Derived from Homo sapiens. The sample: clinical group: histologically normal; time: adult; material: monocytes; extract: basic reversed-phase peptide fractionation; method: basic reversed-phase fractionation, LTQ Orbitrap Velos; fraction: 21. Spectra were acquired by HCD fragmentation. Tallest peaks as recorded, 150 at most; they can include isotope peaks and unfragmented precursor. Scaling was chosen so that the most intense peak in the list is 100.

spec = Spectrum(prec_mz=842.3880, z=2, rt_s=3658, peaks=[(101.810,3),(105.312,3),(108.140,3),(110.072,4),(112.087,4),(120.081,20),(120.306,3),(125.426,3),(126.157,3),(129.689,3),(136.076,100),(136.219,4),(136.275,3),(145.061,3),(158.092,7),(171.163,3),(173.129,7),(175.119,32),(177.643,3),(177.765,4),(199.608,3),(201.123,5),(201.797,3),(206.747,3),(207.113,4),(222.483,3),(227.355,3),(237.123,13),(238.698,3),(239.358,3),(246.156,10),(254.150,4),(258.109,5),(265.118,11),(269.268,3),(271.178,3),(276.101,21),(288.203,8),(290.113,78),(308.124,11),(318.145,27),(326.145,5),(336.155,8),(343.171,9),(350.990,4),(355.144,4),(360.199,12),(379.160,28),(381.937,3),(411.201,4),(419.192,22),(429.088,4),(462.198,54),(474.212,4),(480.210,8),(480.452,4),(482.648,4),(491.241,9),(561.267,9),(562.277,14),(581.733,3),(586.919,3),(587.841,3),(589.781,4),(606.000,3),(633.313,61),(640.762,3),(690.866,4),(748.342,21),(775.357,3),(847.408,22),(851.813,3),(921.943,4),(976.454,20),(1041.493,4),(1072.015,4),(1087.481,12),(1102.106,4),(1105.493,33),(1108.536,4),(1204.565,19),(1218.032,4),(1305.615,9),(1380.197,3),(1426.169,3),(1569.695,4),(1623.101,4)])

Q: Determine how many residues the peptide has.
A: The peptide is 15 residues long.

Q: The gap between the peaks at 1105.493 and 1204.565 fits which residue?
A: The separation is 99.072, consistent with valine (V) at residue mass 99.068.

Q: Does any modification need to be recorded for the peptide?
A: Yes, the peptide bears carbamylation on the N-terminus.

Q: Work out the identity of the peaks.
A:
mz,ion
175.119,y1
246.156,y2
360.199,y3
491.241,y4
562.277,y5
633.313,y6
748.342,y7
847.408,y8
976.454,y9
1105.493,y10
1204.565,y11
1305.615,y12
145.061,b1
308.124,b2
379.160,b3
480.210,b4
158.092,y1-NH3
343.171,y3-NH3
474.212,y4-NH3
1087.481,y10-H2O
290.113,b2-H2O
462.198,b4-H2O
561.267,b5-H2O
173.129,int TV-CO
201.123,int TV
258.109,int DAA
318.145,int YAT-H2O
336.155,int YAT
112.087,Imm-R-NH3
136.076,Imm-Y

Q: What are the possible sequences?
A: (+43.01)-TYATVEEVDAAMNAR
How sure: very strong, 99%
Could also be: nothing close

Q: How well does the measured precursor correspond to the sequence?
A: The m/z should be 842.3858 in theory, so the error is +2.6 ppm.

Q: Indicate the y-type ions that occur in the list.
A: y1, y2, y3, y4, y5, y6, y7, y8, y9, y10, y11 and y12.

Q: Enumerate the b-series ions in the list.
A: b1, b2, b3 and b4.

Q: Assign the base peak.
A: The m/z 136.076 peak is Imm-Y, meaning the immonium ion of tyrosine.